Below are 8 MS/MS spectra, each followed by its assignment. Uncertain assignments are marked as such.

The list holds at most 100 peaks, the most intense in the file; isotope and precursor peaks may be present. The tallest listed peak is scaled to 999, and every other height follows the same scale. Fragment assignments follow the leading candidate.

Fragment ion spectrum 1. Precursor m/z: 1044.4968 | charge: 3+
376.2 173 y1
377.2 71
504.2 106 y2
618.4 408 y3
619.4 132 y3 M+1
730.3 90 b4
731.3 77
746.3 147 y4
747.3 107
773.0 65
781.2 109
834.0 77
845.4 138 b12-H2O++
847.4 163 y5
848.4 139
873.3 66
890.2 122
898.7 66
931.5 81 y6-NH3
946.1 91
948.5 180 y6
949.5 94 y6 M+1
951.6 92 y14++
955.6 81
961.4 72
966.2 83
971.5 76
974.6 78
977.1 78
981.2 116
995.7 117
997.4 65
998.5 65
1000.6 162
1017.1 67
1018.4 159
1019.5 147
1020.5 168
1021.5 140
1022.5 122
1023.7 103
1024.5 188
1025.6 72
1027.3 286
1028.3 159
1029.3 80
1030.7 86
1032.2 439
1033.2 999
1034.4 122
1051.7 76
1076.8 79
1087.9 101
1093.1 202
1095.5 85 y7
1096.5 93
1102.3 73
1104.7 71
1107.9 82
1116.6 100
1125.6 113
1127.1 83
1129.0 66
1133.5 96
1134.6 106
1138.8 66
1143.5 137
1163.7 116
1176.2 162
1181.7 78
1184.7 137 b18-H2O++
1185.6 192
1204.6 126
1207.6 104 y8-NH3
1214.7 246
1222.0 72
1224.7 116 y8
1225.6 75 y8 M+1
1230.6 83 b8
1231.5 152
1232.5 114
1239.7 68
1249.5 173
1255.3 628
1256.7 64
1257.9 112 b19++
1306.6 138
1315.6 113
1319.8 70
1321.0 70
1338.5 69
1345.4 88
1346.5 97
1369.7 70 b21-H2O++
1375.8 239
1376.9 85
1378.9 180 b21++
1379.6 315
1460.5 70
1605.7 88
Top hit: [+229.1629]-SLNWSS[+79.9663]FVDNTFAEEFTTQNQK[+229.1629] (40%); else [+229.1629]-SLNWS[+79.9663]SFVDNTFAEEFTTQNQK[+229.1629] (35%); else [+229.1629]-SLNWSSFVDNT[+79.9663]FAEEFTTQNQK[+229.1629] (15%); else [+229.1629]-S[+79.9663]LNWSSFVDNTFAEEFTTQNQK[+229.1629] (5%)
Positional isomers that this scan does not fully resolve.

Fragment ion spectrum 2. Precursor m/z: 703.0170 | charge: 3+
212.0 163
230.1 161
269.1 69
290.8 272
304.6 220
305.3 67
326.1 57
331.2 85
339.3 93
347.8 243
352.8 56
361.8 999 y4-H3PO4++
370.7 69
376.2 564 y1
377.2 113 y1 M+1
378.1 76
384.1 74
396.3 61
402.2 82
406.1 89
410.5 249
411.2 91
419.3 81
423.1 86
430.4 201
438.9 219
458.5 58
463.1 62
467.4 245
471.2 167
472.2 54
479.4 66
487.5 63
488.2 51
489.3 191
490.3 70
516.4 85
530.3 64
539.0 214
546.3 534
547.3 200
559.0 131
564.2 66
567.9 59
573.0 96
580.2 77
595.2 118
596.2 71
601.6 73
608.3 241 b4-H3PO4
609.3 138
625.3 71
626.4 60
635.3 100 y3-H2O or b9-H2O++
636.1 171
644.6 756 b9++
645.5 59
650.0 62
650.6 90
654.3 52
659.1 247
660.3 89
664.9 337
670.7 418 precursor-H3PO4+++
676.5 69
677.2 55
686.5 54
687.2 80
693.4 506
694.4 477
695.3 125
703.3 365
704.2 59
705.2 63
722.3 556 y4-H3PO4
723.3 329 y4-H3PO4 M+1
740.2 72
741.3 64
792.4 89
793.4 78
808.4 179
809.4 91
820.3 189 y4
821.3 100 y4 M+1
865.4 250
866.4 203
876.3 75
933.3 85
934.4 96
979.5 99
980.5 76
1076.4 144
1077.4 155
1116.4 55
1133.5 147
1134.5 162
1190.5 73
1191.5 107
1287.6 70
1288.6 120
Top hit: [+229.1629]-IPVS[+79.9663]PEQARS[+79.9663]YNK[+229.1629] (95%)
Bond coverage: 2 of 12

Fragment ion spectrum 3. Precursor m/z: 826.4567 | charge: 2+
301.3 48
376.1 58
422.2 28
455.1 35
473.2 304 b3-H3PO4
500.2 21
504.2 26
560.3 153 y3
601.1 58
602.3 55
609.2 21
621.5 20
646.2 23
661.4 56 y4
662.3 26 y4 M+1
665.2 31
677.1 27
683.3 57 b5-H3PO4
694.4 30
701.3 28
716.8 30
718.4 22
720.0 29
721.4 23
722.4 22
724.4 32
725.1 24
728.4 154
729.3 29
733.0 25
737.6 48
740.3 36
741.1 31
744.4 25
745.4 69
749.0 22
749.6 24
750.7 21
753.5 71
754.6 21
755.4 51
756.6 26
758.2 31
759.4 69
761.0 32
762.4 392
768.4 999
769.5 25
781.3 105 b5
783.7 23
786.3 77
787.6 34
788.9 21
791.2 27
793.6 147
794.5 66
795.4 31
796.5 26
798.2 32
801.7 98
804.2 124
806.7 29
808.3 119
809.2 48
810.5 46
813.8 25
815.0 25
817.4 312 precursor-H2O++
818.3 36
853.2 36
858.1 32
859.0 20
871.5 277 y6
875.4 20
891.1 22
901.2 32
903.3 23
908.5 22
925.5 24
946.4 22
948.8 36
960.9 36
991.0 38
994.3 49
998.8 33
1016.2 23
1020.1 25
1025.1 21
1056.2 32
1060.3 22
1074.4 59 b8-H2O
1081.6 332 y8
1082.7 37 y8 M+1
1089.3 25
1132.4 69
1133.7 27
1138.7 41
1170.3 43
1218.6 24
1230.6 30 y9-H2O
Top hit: [+229.1629]-SSS[+79.9663]PIPLTPSK[+229.1629] (75%); else [+229.1629]-S[+79.9663]SSPIPLTPSK[+229.1629] (15%); else [+229.1629]-SS[+79.9663]SPIPLTPSK[+229.1629] (10%)
Positional isomers that this scan does not fully resolve.

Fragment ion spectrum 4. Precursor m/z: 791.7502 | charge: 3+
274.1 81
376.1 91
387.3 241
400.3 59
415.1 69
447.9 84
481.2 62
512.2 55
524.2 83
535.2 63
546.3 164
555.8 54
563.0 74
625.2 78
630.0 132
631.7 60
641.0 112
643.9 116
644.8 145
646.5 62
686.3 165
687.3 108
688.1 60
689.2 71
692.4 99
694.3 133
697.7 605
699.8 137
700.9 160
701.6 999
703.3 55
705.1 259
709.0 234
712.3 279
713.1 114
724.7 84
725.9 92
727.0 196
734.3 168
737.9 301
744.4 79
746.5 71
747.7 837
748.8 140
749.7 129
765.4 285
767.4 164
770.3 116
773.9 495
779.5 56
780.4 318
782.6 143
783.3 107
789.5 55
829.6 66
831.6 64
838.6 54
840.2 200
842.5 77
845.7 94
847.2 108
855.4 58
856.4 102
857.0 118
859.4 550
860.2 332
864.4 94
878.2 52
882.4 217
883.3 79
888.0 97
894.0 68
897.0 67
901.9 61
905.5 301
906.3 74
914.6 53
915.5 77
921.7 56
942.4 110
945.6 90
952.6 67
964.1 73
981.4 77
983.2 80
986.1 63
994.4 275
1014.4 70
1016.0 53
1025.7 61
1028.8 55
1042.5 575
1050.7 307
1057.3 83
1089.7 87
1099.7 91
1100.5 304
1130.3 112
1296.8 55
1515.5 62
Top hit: no confident match

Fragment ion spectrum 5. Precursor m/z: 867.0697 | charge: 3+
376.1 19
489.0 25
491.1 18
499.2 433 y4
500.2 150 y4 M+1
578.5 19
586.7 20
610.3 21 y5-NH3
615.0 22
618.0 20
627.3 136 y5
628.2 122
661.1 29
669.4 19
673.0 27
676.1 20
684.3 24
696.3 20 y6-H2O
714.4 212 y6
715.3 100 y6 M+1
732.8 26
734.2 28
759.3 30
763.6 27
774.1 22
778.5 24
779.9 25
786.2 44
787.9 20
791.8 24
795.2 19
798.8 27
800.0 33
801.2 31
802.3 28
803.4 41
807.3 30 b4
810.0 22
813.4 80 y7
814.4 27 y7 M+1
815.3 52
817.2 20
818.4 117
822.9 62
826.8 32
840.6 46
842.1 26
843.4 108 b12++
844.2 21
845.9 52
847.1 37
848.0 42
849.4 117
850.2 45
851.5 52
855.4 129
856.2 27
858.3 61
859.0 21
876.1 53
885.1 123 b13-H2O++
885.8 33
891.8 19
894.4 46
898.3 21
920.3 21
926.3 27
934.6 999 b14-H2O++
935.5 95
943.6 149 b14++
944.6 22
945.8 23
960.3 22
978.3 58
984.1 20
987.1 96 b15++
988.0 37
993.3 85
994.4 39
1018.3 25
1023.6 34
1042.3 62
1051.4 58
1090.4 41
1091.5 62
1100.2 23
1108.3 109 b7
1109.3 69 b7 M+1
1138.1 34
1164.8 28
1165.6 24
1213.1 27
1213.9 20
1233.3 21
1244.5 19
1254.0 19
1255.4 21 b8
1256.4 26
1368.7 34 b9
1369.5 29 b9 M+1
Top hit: [+229.1629]-Y[+79.9663]SSC[+57.0215]STIFLDDSTVSQPNLR (85%); else another sequence or form (15%)
Bond coverage: 9 of 19

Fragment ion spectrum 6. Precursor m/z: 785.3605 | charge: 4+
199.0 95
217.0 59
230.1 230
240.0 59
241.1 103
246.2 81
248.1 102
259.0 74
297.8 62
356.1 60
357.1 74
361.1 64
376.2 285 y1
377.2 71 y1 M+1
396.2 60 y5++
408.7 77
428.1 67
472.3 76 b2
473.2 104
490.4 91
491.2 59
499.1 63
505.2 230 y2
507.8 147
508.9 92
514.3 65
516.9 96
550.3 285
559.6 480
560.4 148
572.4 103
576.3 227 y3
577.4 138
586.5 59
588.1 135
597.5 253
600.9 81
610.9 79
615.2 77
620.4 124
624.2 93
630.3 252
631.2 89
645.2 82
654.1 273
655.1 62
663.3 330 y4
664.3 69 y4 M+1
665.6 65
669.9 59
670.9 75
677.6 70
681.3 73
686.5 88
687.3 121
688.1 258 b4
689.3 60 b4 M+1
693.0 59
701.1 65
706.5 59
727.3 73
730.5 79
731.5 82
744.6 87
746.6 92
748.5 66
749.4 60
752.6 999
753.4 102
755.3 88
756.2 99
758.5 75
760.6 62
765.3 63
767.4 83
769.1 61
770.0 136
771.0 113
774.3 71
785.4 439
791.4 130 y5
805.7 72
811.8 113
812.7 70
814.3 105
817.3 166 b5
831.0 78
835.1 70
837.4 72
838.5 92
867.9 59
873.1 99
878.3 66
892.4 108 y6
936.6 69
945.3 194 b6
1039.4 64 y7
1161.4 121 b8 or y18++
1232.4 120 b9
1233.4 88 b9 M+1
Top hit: [+229.1629]-NQSEEQSEASS[+79.9663]EQLDQFTQSAEK[+229.1629] (40%); else [+229.1629]-NQSEEQSEAS[+79.9663]SEQLDQFTQSAEK[+229.1629] (30%); else [+229.1629]-NQSEEQS[+79.9663]EASSEQLDQFTQSAEK[+229.1629] (15%); else [+229.1629]-NQSEEQSEASSEQLDQFT[+79.9663]QSAEK[+229.1629] (10%)
Positional isomers that this scan does not fully resolve.

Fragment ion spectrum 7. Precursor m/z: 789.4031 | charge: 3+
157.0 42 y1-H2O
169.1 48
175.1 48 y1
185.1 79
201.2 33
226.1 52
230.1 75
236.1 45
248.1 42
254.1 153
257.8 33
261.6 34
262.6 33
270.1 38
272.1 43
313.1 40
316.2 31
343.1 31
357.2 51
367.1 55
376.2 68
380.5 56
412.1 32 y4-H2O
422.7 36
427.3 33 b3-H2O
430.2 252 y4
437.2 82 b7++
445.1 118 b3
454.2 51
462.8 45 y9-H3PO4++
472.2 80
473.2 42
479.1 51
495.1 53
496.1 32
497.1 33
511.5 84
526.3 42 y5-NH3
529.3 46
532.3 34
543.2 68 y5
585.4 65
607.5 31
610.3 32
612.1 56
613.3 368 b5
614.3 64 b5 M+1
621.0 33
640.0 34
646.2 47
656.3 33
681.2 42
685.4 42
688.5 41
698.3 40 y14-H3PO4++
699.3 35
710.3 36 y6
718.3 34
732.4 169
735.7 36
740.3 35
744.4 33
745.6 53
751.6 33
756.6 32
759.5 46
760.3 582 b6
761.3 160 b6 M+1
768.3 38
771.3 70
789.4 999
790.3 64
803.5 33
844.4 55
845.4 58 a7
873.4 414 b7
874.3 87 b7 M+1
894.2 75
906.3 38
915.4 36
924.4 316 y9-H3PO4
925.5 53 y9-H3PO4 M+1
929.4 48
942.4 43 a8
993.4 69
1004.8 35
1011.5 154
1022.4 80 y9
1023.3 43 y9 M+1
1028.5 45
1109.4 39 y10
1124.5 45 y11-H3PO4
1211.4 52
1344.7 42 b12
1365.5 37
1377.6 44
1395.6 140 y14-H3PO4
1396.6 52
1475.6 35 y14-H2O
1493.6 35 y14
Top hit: [+229.1629]-GGTPAFLPSSLSPQSS[+79.9663]LPASR (70%); else [+229.1629]-GGTPAFLPSSLSPQS[+79.9663]SLPASR (15%); else [+229.1629]-GGTPAFLPSSLS[+79.9663]PQSSLPASR (10%)
Positional isomers that this scan does not fully resolve.

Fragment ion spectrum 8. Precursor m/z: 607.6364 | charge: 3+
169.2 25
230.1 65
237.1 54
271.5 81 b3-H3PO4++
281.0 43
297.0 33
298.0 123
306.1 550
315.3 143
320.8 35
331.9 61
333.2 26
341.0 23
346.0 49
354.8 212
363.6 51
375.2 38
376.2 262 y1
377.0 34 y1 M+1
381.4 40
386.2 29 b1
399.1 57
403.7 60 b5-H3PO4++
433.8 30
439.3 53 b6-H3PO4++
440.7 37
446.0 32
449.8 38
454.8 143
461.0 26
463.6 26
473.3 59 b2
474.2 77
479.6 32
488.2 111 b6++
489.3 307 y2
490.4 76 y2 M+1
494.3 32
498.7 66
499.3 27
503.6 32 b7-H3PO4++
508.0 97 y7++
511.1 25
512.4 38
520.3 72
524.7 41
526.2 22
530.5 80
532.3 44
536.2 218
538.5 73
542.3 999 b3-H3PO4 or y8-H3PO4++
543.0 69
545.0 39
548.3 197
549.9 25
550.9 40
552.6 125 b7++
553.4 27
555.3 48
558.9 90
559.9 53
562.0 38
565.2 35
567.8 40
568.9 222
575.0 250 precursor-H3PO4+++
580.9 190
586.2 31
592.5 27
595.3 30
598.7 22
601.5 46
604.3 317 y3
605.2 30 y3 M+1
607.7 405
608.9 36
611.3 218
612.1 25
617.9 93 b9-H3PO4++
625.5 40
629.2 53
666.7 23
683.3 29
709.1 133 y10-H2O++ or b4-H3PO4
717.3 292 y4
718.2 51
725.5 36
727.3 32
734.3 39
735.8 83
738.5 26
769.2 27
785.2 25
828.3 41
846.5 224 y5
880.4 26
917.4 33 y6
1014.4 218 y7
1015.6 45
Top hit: [+229.1629]-RSS[+79.9663]S[+79.9663]PAELDLK[+229.1629] (85%); else [+229.1629]-RS[+79.9663]SS[+79.9663]PAELDLK[+229.1629] (10%)
Positional isomers that this scan does not fully resolve.
Bond coverage: 9 of 10

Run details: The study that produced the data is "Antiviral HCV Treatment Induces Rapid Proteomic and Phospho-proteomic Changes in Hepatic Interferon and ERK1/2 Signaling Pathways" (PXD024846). The origin of the sample is Homo sapiens. The study asks how the liver proteome and phosphoproteome change when chronic hepatitis C is treated with direct-acting antivirals. Paired liver biopsies from 8 patients, taken before and immediately after treatment, were TMT-labelled and analysed for global proteins and phosphopeptides. Lysates reduced, alkylated, methanol/chloroform precipitated, LysC/trypsin digested, TMT10plex labelled, pooled; Fe-NTA phosphopeptide enrichment; nanoLC C18 Orbitrap, SPS-MS3 (HCD) and a second HCD-MS2 ion-trap analysis. The data come from Orbitrap Fusion. Low-resolution MS/MS; allow 0.5 m/z on fragment masses.